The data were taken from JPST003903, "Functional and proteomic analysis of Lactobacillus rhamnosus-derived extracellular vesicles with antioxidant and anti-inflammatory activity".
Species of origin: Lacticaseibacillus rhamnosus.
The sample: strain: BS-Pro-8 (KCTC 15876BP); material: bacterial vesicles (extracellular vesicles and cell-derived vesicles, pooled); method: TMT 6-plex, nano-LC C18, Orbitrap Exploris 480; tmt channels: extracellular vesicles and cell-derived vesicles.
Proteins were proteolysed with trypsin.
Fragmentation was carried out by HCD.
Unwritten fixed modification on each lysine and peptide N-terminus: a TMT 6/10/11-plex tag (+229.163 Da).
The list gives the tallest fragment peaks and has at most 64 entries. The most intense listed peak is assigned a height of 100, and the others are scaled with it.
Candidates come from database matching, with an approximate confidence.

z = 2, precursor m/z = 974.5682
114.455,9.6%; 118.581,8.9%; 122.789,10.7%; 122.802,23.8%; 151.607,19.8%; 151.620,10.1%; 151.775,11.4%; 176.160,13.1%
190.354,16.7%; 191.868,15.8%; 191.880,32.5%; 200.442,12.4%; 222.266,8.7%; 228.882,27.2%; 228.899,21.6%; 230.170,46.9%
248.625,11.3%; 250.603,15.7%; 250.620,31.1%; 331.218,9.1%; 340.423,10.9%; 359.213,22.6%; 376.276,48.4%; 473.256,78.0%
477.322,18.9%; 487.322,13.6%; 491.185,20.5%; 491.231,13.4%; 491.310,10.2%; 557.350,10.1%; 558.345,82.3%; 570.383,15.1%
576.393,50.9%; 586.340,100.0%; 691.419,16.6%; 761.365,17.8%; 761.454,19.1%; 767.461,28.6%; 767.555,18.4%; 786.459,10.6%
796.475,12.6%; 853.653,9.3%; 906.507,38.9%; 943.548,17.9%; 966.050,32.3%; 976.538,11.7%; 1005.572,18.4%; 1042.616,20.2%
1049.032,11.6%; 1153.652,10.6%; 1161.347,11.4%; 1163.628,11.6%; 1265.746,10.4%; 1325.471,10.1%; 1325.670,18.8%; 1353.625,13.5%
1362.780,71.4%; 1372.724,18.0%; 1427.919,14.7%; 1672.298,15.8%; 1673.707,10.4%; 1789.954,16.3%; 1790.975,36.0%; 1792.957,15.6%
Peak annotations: {"376.28": "y1 +K", "477.32": "y2 +T", "576.39": "y3 +V", "691.42": "y4 +D", "906.51": "y6 +NT", "1005.57": "y7 +V", "1265.75": "y9 +LF", "1362.78": "y10 +P", "359.21": "b1 +E", "473.26": "b2 +N", "586.34": "b3 +I", "796.48": "b5 +PL", "943.55": "b6 +F", "1042.62": "b7 +V", "1372.72": "b10 +NTD", "786.46": "y12-H2O++", "331.22": "a1", "558.35": "a3", "966.05": "prec-NH3++", "230.17": "tag ion"}
Top hit: ENIPLFVNTDVTK - firm
Modifications: only the fixed ones
Precursor error: +7.0 ppm
Bonds covered: 11 of 12
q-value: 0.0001